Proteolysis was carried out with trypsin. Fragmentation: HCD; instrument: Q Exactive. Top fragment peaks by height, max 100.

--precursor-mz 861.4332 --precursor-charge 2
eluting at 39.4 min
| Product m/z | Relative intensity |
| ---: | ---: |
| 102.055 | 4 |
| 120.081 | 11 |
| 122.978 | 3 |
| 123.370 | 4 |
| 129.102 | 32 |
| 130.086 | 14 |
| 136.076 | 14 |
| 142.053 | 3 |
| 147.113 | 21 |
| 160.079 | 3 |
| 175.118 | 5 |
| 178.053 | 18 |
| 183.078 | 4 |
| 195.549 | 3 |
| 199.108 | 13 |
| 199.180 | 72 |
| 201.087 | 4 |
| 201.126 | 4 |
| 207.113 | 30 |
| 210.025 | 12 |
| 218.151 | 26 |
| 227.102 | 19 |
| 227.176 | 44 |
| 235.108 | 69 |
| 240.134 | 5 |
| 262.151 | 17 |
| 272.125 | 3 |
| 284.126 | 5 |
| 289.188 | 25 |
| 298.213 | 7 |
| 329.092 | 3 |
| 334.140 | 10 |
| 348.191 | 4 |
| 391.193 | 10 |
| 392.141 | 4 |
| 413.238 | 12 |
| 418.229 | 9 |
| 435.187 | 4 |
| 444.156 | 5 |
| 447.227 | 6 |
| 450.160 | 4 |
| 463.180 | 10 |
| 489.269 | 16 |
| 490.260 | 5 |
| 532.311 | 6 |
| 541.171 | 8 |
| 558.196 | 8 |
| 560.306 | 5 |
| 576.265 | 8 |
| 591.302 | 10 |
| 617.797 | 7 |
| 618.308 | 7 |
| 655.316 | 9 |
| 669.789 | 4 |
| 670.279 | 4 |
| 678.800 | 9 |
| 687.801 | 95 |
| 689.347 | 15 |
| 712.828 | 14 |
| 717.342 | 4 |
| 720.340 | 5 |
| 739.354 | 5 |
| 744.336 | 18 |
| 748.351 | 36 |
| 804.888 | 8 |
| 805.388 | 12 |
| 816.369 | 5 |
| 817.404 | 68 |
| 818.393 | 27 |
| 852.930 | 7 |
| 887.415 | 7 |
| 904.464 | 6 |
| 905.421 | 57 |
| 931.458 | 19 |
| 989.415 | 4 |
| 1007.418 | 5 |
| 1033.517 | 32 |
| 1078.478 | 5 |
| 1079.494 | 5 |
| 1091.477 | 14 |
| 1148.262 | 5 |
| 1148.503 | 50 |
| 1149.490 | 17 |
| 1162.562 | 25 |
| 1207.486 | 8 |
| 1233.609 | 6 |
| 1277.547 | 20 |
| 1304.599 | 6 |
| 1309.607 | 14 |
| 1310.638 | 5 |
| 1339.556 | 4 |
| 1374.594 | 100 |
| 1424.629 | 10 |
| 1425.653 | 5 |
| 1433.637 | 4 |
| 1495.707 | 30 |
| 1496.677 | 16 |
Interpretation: LIADFEKSEAEAEAAK (firm)
Monoisotopic mass: 1720.8519 Da; Share of listed intensity explained: 47%; Cleavages seen: 15 of 15; Neutral mass: 1720.852 Da; Order not fixed by the main ion series: none
Assignments: 102.055 (imm. E) | 120.081 (imm. F) | 129.102 (y1-H2O) | 130.086 (y1-NH3) | 147.113 (y1) | 183.078 (internal-EA-H2O) | 199.180 (a2) | 201.087 (internal-EA) | 201.126 (y2-NH3) | 218.151 (y2) | 227.176 (b2) | 272.125 (internal-AEA) | 289.188 (y3) | 298.213 (b3) | 334.140 (internal-ADF) | 392.141 (internal-DFE) | 413.238 (b4) | 418.229 (y4) | 463.180 (internal-ADFE) | 489.269 (y5) | 532.311 (a5) | 560.306 (b5) | 618.308 (y6) | 655.316 (y12^2) | 689.347 (b6) | 712.828 (y13^2) | 717.342 (b13^2) | 739.354 (y14-H2O^2) | 744.336 (b14-NH3^2) | 748.351 (y14^2) | 804.888 (y15^2) | 805.388 (y15^2 M+1) | 818.393 (y8) | 852.930 (precursor-NH3^2) | 887.415 (y9-H2O) | 904.464 (b8) | 905.421 (y9) | 1033.517 (b9) | 1162.562 (y11) | 1233.609 (b11) | 1309.607 (y12) | 1424.629 (y13) | 1495.707 (y14)
Likely interfering peptide: YALPEGC[Carbamidomethyl]NPETVESR (2+, m/z 861.39): 175.118 (y1) | 235.108 (b2) | 262.151 (y2) | 348.191 (b3) | 391.193 (y3) | 490.260 (y4) | 817.404 (y7) | 1091.477 (y9) | 1148.503 (y10) | 1277.547 (y11) | 1374.594 (y12)